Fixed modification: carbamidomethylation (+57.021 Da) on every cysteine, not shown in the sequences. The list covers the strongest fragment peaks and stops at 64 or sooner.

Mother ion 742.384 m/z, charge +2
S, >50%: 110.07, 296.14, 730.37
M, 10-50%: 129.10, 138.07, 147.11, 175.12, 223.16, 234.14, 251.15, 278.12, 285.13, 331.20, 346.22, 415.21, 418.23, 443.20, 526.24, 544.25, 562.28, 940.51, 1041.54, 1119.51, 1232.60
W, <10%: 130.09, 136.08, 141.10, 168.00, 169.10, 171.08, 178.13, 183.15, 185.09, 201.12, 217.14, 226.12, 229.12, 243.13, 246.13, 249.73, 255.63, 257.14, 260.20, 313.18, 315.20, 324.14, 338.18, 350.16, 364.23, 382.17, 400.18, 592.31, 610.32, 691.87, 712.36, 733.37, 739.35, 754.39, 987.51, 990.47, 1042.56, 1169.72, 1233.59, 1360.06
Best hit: TGHFTPIPAGSSPSK, confident
Chemical formula: C66H102N18O21 | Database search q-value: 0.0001 | Taxon: Neurospora crassa | Observed mass: 1482.753 Da | Residues the ladder does not order: T1-H3, P6-I7, P8-A9, G10-S11
Peak assignments: 110.07 -> immonium H; 730.37 -> y8; 296.14 -> b3; 940.51 -> y10; 331.20 -> y3; 1232.60 -> b13-H2O; 285.13 -> int(HF); 443.20 -> b4; 415.21 -> a4; 129.10 -> y1-H2O; 544.25 -> b5; 1041.54 -> y11; 562.28 -> y6; 526.24 -> b5-H2O; 278.12 -> b3-H2O; 418.23 -> y4; 147.11 -> y1; 234.14 -> y2; 257.14 -> int(HF-CO); 185.09 -> int(SP); 712.36 -> y8-H2O; 169.10 -> int(PA); 754.39 -> b7; 130.09 -> y1-NH3; 733.37 -> precursor-H2O++; 226.12 -> int(PAG); 400.18 -> int(PAGSS); 313.18 -> y3-H2O; 141.10 -> int(PA-CO)

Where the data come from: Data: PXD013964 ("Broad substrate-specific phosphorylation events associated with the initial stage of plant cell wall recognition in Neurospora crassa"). The sample was prepared from Neurospora crassa. Recorded for this sample: strain: FGSC 2489; genotype: wild type; medium: Vogel's salts, pre-grown on 2% sucrose; treatment: glucomannodextrins; dose: 2 mM; time: 2 minute. The sample was digested using trypsin. Instrument for these spectra: Q Exactive.